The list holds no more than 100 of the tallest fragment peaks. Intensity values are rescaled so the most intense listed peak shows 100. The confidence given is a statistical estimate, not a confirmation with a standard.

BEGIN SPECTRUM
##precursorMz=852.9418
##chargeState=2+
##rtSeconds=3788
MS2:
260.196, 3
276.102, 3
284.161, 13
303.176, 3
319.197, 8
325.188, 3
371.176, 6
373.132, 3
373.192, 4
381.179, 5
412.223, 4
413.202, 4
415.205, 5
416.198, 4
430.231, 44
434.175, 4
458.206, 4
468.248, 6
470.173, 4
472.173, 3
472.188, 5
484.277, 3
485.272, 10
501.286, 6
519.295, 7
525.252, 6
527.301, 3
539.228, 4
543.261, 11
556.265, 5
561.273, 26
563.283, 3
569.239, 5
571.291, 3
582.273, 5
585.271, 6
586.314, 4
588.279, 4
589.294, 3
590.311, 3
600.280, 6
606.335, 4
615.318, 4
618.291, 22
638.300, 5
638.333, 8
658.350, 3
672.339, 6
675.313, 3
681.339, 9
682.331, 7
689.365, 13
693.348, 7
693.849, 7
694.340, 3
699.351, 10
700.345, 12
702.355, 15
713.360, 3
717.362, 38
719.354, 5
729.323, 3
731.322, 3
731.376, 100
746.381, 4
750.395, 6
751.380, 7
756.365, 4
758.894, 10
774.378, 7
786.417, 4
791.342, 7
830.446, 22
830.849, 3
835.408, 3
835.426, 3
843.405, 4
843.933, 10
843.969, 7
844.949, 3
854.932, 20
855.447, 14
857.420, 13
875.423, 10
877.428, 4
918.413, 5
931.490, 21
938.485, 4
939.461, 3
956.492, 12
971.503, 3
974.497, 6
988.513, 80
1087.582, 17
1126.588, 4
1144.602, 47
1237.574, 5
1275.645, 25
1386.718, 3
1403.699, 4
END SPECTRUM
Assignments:
- y2 +LK, 260.196
- y4 +C(+57.02)V, 519.295
- y6 +PD, 731.376
- y7 +V, 830.446
- y8 +T, 931.490
- y9 +G, 988.513
- y10 +V, 1087.582
- y11 +G, 1144.602
- y12 +M, 1275.645
- y12²⁺, 638.333
- y13 +Q, 1403.699
- y13²⁺, 702.355
- y14²⁺ +L, 758.894
- b4, 430.231
- b5 +M, 561.273
- b6 +G, 618.291
- b7 +V, 717.362
- b8 +G, 774.378
- b9 +T, 875.423
- b10 +V, 974.497
- y4-H2O, 501.286
- y6-H2O, 713.360
- y11-H2O, 1126.588
- y13-H2O²⁺, 693.348
- y13-NH3²⁺, 693.849
- b3-H2O, 284.161
- b4-H2O, 412.223
- b4-NH3, 413.202
- b5-H2O, 543.261
- b6-H2O, 600.280
- b7-H2O, 699.351
- b8-H2O, 756.365
- b9-H2O, 857.420
- b10-H2O, 956.492
- a7, 689.365
- precursor-H2O²⁺, 843.933
- internal LQM, 373.192
- internal QMGV, 416.198
- internal VPDC(+57.02), 472.188
- internal PDC(+57.02)VL, 585.271
Sequence: STLQMGVGTVPDC(+57.02)VLK
Confidence in the match: 0.99
Alternative assignments: none
Mods: carbamidomethylation on C13; Mass error: +6.1 ppm; Intensity explained: 69%; Bonds covered: 11 of 15; Observed mass: 1703.869 Da; Peptide ends: one end was not made by the enzyme

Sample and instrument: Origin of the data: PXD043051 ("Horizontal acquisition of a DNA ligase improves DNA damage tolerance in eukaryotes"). Organism: Adineta vaga. Recorded for this sample: material: whole animal soluble protein extract. Proteins were cut into peptides with trypsin. Mass spectrometer: timsTOF Pro.